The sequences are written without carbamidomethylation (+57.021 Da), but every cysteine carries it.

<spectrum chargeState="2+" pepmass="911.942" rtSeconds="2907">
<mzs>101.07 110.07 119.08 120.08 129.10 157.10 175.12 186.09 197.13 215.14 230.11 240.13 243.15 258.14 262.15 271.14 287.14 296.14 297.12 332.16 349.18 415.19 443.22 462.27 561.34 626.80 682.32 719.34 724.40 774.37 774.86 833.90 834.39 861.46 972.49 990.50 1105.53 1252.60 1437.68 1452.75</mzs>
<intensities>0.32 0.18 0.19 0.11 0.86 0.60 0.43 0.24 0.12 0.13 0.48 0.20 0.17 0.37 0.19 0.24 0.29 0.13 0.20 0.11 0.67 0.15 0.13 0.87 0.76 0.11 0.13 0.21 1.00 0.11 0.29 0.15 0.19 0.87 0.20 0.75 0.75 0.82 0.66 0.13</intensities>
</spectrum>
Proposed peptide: (+43.01)-ITQGQFDEHYVLSSR, probability 0.99
Bond coverage: 14 of 14
Taxon: Homo sapiens
Neutral mass: 1821.869 Da
Order not shown by the fragments: none
Fragment ions: imm Q (101.07); imm H (110.07); imm F (120.08); a1 (129.10); b1 (157.10); y1 (175.12); int. QG (186.09); int. TQ (230.11); b2-18 (240.13); b2 (258.14); y2 (262.15); int. TQG (287.14); y3-17 (332.16); y3 (349.18); int. TQGQ (415.19); b4 (443.22); y4 (462.27); y5 (561.34); y10^2 (626.80); y11-17^2 (682.32); y12^2 (719.34); y6 (724.40); y13-18^2 (774.37); y13-17^2 (774.86); y14^2 (833.90); y7 (861.46); y8-18 (972.49); y8 (990.50); y9 (1105.53); y10 (1252.60); y12 (1437.68)

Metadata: The analysed material came from Homo sapiens. Experimental condition: clinical group: histologically normal; time: adult; material: heart; extract: basic reversed-phase peptide fractionation; method: basic reversed-phase fractionation, LTQ Orbitrap Velos; fraction: 06. Enzyme: trypsin. Precursors were fragmented using HCD.